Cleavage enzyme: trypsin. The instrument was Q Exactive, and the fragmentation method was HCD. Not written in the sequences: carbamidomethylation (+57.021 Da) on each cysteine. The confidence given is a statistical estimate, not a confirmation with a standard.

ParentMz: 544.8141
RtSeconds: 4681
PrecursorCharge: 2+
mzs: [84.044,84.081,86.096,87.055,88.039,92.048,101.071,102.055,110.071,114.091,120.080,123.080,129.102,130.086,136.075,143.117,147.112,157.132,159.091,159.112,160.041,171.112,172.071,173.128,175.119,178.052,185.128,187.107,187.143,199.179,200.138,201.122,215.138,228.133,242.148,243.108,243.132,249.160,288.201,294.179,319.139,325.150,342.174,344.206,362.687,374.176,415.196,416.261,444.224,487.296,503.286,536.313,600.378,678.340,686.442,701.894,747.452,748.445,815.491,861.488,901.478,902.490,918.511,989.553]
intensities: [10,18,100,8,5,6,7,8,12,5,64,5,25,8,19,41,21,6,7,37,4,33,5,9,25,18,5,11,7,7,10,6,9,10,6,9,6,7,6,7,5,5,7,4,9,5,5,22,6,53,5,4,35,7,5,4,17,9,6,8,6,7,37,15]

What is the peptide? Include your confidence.
LGGNFLQALR
ID confidence: very strong, 98%
Alternative assignments: none in contention

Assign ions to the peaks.
175.119 = y1; 288.201 = y2; 487.296 = y4; 600.378 = y5; 747.452 = y6; 861.488 = y7; 918.511 = y8; 171.112 = b2; 228.133 = b3; 342.174 = b4; 901.478 = y8-NH3; 325.150 = b4-NH3; 143.117 = a2; 200.138 = a3; 157.132 = int AL-CO; 172.071 = int GN; 185.128 = int AL; 242.148 = int LQ; 319.139 = int GNF; 84.044 = imm. Q-NH3; 86.096 = imm. L/I; 87.055 = imm. N; 101.071 = imm. Q; 120.080 = imm. F

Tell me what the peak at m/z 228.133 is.
Peak m/z 228.133 -> b3: the first 3 residues (LGG), charge 1+.

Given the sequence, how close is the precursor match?
Computed m/z 544.8142, giving -0.2 ppm error.